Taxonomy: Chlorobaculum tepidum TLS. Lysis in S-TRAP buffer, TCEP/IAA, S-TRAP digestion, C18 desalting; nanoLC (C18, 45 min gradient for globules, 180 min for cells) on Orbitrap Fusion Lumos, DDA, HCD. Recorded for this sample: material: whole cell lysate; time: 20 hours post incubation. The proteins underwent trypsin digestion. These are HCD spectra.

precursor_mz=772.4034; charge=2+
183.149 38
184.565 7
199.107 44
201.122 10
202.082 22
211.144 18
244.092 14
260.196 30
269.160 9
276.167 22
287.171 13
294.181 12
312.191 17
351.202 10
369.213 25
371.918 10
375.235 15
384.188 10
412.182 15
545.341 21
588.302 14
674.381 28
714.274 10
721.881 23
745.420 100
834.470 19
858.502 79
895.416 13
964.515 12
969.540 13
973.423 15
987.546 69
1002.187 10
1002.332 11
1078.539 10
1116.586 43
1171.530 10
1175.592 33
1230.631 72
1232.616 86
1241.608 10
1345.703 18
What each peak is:
260.196 → y2
834.470 → y7
1078.539 → y9
1175.592 → y10
588.302 → y10²⁺
1232.616 → y11
1345.703 → y12
721.881 → y13²⁺
199.107 → b2
312.191 → b3
369.213 → b4
895.416 → b9
1171.530 → b11
294.181 → b3-H2O
351.202 → b4-H2O
Best candidate: TPIGPDENAFELLK (99%)
Mods: none | Precursor mass error: -0.5 ppm | Intensity explained: 34% | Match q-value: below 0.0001 | Protein: Methionyl-tRNA formyltransferase (fmt, Q8KCG8) | Location: 157-170 | Species: Chlorobaculum tepidum | Neutral mass: 1542.792 Da | Order not fixed by the main ion series: D6-E7, N8-A9, F10-E11, L13-K14
Probably co-isolated: GGSLNEEIAEAVLSR [z=2] - b3 202.082, y3 375.235, y5 545.341, y6 674.381, y7 745.420, y8 858.502, y9 987.546, y10 1116.586, y11 1230.631